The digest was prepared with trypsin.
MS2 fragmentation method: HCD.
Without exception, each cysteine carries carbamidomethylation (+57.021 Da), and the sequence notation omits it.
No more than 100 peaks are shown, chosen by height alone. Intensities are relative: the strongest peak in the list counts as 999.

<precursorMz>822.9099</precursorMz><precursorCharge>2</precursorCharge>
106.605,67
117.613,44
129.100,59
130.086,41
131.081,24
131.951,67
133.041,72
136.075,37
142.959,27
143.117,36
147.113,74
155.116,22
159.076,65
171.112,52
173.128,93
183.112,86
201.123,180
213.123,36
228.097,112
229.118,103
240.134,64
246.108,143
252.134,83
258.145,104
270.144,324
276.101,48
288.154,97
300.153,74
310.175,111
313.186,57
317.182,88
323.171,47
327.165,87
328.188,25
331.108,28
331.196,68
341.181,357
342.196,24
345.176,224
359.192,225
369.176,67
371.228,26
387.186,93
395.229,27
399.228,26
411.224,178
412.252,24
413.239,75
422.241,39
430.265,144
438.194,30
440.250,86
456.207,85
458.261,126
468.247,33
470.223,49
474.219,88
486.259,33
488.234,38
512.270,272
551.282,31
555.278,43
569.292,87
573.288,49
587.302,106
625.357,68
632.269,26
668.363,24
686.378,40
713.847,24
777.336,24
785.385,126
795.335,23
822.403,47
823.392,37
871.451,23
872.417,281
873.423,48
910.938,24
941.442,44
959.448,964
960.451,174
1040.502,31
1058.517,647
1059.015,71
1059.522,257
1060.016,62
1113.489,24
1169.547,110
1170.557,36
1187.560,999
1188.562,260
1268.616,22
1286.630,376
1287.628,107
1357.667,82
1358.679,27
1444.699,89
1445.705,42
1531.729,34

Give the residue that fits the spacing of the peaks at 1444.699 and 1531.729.
The distance between the peaks is 87.030, which fits the residue mass of serine (S), 87.032.

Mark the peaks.
147.11 [y1 +K]; 310.18 [y2 +Y]; 411.22 [y3 +T]; 512.27 [y4 +T]; 625.36 [y5 +I]; 785.39 [y6 +C]; 872.42 [y7 +S]; 959.45 [y8 +S]; 1058.52 [y9 +V]; 1187.56 [y10 +E]; 1286.63 [y11 +V]; 1357.67 [y12 +A]; 1444.70 [y13 +S]; 1531.73 [y14 +S]; 201.12 [b2 +LS]; 288.15 [b3 +S]; 359.19 [b4 +A]; 458.26 [b5 +V]; 587.30 [b6 +E]; 129.10 [y1-H2O]; 130.09 [y1-NH3]; 941.44 [y8-H2O]; 1040.50 [y9-H2O]; 1169.55 [y10-H2O]; 1268.62 [y11-H2O]; 713.85 [y13-H2O++]; 183.11 [b2-H2O]; 270.14 [b3-H2O]; 341.18 [b4-H2O]; 440.25 [b5-H2O]; 569.29 [b6-H2O]; 668.36 [b7-H2O]; 173.13 [a2]; 331.20 [a4]; 430.27 [a5]; 131.08 [int. SA-CO]; 143.12 [int. AV-CO]; 159.08 [int. SA]; 171.11 [int. AV]; 228.10 [int. SSA-H2O]; 229.12 [int. VE]; 240.13 [int. SAV-H2O]; 246.11 [int. SSA]; 258.15 [int. SAV]; 300.15 [int. AVE]; 328.19 [int. VEV]; 345.18 [int. SSAV]; 387.19 [int. SAVE]; 133.04 [imm C(cam)]; 136.08 [imm Y]; 873.42 [y7 M+1]; 960.45 [y8 M+1]; 1059.52 [y9 M+1]; 1170.56 [y10-H2O M+1]; 1188.56 [y10 M+1]; 1287.63 [y11 M+1]; 1358.68 [y12 M+1]; 1445.71 [y13 M+1]

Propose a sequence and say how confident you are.
LSSAVEVSSCITTYK
Reliability: 99%